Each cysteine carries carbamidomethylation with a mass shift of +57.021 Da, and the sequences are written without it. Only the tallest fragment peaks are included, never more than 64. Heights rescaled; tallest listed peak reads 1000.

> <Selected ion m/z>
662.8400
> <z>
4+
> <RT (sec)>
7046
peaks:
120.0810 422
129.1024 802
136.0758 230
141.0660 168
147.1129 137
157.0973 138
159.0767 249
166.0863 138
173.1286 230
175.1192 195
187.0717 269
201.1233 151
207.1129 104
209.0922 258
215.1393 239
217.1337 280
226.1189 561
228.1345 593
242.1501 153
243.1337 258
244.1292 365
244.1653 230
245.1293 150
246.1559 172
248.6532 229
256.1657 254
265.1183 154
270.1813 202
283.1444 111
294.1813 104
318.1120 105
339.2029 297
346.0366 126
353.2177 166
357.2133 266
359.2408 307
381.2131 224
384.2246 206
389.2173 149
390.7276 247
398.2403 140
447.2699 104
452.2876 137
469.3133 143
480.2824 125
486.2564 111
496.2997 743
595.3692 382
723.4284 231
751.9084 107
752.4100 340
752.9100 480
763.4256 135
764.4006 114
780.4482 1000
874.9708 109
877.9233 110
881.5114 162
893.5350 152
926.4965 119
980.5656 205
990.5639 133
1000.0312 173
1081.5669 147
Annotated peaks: 175.1192 (y1) | 246.1559 (y2) | 359.2408 (y3) | 496.2997 (y4) | 248.6532 (y4 2+) | 595.3692 (y5) | 723.4284 (y6) | 780.4482 (y7) | 390.7276 (y7 2+) | 893.5350 (y8) | 447.2699 (y8 2+) | 980.5656 (y9) | 926.4965 (y17 2+) | 1000.0312 (y18 2+) | 1081.5669 (y19 2+) | 244.1292 (b2) | 357.2133 (b3) | 486.2564 (b4) | 877.9233 (b15 2+) | 763.4256 (y7-NH3) | 226.1189 (b2-H2O) | 339.2029 (b3-H2O) | 141.0660 (int(AS-H2O)) | 159.0767 (int(AS)) | 173.1286 (int(SI-CO)) | 201.1233 (int(SI)) | 215.1393 (int(LE-CO)) | 217.1337 (int(PF-CO)) | 228.1345 (int(QV)) | 243.1337 (int(LE)) | 245.1293 (int(PF)) | 398.2403 (int(IGQV)) | 120.0810 (imm(F)) | 136.0758 (imm(Y))
Best candidate: DKLEYFEERPFAAASIGQVHLAR as its M+1 isotope - good, 90%
PTMs: none
Molecular formula: C120H183N33O35
Calculated monoisotopic mass: 2646.3554 Da
Intensity explained: 61%
Precursor neutral mass: 2647.331 Da (M+1 peak)
Residues the ladder does not order: D1-K2, E7-A14

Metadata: The sample is from Homo sapiens. Sample details: run type: fraction series; strain: HEK293; material: cells; dose: 250 µg peptide; fraction: 04. Enzyme used for proteolysis: trypsin. Fragmented using HCD.